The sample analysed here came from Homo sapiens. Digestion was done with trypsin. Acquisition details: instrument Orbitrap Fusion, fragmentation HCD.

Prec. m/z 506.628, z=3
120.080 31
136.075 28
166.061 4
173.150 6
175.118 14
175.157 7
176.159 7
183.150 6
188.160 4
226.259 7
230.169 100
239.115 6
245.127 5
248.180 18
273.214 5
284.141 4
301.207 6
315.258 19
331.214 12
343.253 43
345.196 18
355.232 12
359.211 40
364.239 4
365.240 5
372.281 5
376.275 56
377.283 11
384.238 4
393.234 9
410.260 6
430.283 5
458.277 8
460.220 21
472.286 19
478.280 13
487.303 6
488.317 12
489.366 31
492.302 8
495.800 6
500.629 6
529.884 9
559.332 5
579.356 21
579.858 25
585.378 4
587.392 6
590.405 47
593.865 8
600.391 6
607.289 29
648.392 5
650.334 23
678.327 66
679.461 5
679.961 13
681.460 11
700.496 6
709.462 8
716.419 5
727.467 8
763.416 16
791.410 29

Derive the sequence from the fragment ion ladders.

A neutral mass of 1516.862 Da follows from the precursor at m/z 506.628 with charge 3+.

y series | from C-terminus | start H2O + H+ (19.018):
y1 376.275: +357.257 = K(+229.16)
y3 590.405: +214.130 = maybe L/I + T; order not shown
y4 727.467: +137.062 = H
Spacing between the final y ion and MH+: 790.40 = a gap of unknown composition

Series: b; read from: N-terminus; start: a proton (1.007):
b1 345.196: +344.189 = perhaps D, after taking off the terminal +229.16
b2 460.220: +115.024 = D
b3 607.289: +147.069 = F
b4 678.327: +71.038 = A
b5 791.410: +113.083 = L/I

So far the sequence reads [344.189 Da]DFALH[214.130 Da]K[TMT6plex], with masses in place of the unread parts. L stands for leucine or isoleucine, which have the same mass.

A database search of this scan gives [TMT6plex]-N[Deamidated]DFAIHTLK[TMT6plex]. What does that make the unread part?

344.189 = [TMT6plex]-N[Deamidated] (calculated 344.190)
214.130 = TL (calculated 214.132)
The whole peptide comes to 1516.866 Da, against 1516.862 measured.

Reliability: 0.99
Assignments: immonium F = 120.08, tag ion = 230.17, b1 = 345.20, y4-H2O++ = 355.23, y4++ = 364.24, y1 = 376.28, b2 = 460.22, p-H2O+++ = 500.63, y3 = 590.41, b3 = 607.29, a4 = 650.33, b4 = 678.33, y4-H2O = 709.46, y4 = 727.47, a5 = 763.42, b5 = 791.41